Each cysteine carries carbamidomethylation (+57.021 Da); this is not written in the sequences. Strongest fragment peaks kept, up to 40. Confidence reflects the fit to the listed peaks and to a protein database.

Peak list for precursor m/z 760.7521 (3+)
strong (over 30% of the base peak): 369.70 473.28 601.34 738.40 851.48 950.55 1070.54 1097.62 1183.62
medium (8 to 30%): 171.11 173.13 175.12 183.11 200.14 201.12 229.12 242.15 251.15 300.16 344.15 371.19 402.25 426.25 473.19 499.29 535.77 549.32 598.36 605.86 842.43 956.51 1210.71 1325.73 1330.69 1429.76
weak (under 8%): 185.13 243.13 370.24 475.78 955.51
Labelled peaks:
- 738.40: y6
- 851.48: y7
- 601.34: y5
- 1070.54: b10
- 369.70: y6^2+
- 950.55: y8
- 1183.62: b11
- 1097.62: y9
- 473.28: y4
- 842.43: b8
- 175.12: y1
- 201.12: internal EV-CO
- 1330.69: b12
- 1325.73: y11
- 229.12: internal EV
- 426.25: y7^2+
- 300.16: internal GLE
- 344.15: internal VED
- 171.11: internal GL
- 200.14: b2
- 1210.71: y10
- 251.15: internal LH
- 183.11: b2-NH3
- 473.19: internal EVED
- 499.29: b5
- 605.86: y10^2+
- 598.36: b6
- 1429.76: b13
- 535.77: b10^2+
- 371.19: internal AGLE
- 242.15: internal AGL
- 402.25: y3
- 549.32: y9^2+
- 475.78: y8^2+
- 243.13: internal LE
- 370.24: b4
- 955.51: b9
Match: KAGLEVEDIDLFVLHQANLR [almost certain, 99%]
Mods: none
Calculated mass: 2279.2274 Da
Error: +3.1 ppm
Explained intensity: 97%
Observed mass: 2279.234 Da

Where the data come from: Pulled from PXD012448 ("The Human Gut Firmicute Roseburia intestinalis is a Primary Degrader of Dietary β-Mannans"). Organism of origin: Roseburia intestinalis L1-82. Conditions of this sample: strain: L1-82; genome: PRJNA30005; medium: YCFA with 0.5% glucose; time: mid-exponential phase. Proteins were subjected to digestion with trypsin. Which instrument and fragmentation? Q Exactive and HCD.